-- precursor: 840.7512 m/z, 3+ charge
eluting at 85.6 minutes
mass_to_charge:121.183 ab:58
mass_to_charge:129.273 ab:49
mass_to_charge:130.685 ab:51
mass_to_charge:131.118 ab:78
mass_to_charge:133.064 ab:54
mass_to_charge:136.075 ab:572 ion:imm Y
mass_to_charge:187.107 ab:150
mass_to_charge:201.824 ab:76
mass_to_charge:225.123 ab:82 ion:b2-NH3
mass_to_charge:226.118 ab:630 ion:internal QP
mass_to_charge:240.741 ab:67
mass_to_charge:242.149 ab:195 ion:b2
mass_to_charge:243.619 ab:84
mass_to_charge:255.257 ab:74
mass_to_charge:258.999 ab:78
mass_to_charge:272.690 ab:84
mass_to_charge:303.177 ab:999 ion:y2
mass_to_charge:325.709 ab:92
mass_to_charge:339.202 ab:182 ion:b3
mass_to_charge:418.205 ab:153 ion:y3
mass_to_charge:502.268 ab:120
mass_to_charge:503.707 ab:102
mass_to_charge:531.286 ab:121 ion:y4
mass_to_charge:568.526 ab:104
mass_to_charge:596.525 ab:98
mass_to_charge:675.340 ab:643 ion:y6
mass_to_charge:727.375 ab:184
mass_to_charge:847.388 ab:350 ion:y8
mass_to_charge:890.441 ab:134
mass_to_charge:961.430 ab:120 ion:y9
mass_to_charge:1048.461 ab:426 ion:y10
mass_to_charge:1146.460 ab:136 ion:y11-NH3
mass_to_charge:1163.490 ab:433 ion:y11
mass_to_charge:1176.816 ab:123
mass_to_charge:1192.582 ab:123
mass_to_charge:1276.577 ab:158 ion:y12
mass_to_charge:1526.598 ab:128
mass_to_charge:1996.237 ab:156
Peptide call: IQPQIGPAYYLIDSNGDGSLDQR [99%]
Modified residues: none; Elemental formula: C110H170N30O38; Mass error: +1.0 ppm; Bond coverage: 11 of 22; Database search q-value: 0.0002; Organism: Candidatus Thiodictyon; Residues whose order the peaks leave open: I1-Q2, Q4-L11, G16-D17, G18-S19, Q22-R23

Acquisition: Origin (species): Candidatus Thiodictyon syntrophicum str. Cad16. Cell pellets lysed in sodium deoxycholate, sonicated, digested with iST kit; nanoLC C18 column, Q Exactive DDA, label-free quantification with MaxQuant. Conditions of this sample: strain: Cad16T; genome: GCA_002813775.1; material: cells from in situ dialysis bag culture; medium: autotrophic Pfennig's medium II; setting: Lake Cadagno chemocline, in situ. Protein digestion was performed with trypsin. Instrument: Q Exactive, HCD.